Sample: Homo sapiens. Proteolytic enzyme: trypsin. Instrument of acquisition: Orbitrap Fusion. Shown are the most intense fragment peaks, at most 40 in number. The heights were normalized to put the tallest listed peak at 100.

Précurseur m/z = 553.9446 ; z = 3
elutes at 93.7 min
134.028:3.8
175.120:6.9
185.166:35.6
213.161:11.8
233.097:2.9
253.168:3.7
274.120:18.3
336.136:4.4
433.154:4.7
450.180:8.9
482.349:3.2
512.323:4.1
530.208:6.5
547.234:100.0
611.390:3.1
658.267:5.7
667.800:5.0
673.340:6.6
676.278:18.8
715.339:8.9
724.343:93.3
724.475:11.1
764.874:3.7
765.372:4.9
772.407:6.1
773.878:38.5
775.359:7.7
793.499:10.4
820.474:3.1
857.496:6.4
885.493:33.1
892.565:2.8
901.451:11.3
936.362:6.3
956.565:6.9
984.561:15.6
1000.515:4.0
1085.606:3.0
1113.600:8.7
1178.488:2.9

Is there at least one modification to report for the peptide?
Yes, this peptide carries carboxymethylation on C7 and carboxymethylation on C12.

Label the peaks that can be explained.
175.120: y1 | 185.166: a2 | 213.161: b2 | 274.120: y4(2+) | 336.136: y2 | 433.154: y3-NH3 | 450.180: y3 | 482.349: b4 | 512.323: internal LRLE | 530.208: y4-NH3 | 547.234: y4 | 658.267: y5-H2O | 667.800: y10(2+) | 676.278: y5 | 715.339: y11-H2O(2+) | 724.343: y11(2+) | 724.475: b6 | 764.874: y12-H2O(2+) | 765.372: y12-H2O(2+) M+1 | 773.878: y12(2+) | 857.496: a7 | 885.493: b7 | 936.362: y7 | 956.565: a8 | 984.561: b8 | 1085.606: a9 | 1113.600: b9 | 1178.488: y9

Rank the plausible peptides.
IVLRLEC(+58.01)VEPNC(+58.01)R
Confidence: almost certain, 99%
Alternatives: none close

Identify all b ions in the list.
b2, b4, b6, b7, b8 and b9.

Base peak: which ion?
m/z 547.234 is y4: the last 4 residues (PNCR), charge 1+.